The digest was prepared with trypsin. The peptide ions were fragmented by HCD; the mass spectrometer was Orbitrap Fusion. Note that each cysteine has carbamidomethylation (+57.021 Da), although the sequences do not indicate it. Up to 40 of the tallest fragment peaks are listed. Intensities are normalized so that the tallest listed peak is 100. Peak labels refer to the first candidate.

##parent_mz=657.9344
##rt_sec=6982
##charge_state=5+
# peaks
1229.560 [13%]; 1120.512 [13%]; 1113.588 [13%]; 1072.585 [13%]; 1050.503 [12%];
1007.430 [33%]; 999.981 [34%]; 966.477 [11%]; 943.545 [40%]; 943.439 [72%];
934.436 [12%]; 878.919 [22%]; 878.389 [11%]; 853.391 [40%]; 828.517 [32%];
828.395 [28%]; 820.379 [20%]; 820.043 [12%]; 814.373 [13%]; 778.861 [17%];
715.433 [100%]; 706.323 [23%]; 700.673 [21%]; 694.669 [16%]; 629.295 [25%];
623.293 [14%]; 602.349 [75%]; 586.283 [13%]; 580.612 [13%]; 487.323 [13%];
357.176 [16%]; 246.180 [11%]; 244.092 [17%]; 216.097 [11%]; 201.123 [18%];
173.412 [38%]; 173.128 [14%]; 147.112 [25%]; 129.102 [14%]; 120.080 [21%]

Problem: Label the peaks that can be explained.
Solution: y1-H2O 129.102, y1 147.112, internal VT-CO 173.128, internal VT 201.123, internal TN 216.097, internal NE 244.092, y2 246.180, internal LDQ 357.176, y4 487.323, b15(3+) 586.283, y5 602.349, b16(3+) 629.295, b18(3+) 700.673, y6 715.433, b13(2+) 778.861, b21(3+) 820.043, b21(3+) M+1 820.379, b14(2+) 828.395, y7 828.517, b15(2+) 878.919, b16-H2O(2+) 934.436, b16(2+) 943.439, y8 943.545, b17(2+) 999.981, b18(2+) 1050.503, y9 1072.585, b21(2+) 1229.560

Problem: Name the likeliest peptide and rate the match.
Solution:
- TDKPRQEDKDDLDVTELTNEDLLDQLVK: confident, 99%

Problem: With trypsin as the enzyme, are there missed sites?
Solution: Missed sites: 2, after R5 and K9.